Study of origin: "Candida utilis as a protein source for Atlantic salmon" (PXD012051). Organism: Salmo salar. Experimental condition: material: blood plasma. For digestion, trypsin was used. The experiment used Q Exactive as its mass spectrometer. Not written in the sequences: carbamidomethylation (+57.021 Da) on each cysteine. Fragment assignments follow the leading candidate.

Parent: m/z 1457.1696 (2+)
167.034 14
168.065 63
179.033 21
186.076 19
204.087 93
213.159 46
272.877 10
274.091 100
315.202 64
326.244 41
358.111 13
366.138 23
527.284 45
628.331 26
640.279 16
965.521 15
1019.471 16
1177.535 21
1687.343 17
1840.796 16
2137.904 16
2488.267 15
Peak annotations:
y_3 +PAK: 315.202
y_5 +PD: 527.284
y_6 +T: 628.331
y_9 +FED: 1019.471
y_11 +GT: 1177.535
b_2 +VI: 213.159
b_3 +I: 326.244
b_8-NH3: 965.521
Proposed peptides:
- VIILNNWEMCANMFGTFEDTPDPAK (0.90)
Theoretical neutral mass: 2912.3183 Da
Matched intensity: 39%
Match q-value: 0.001
Observed mass: 2912.325 Da
Residues whose order the peaks leave open: V1-I2, L4-F14, G15-T16, F17-D19, P21-D22, P23-K25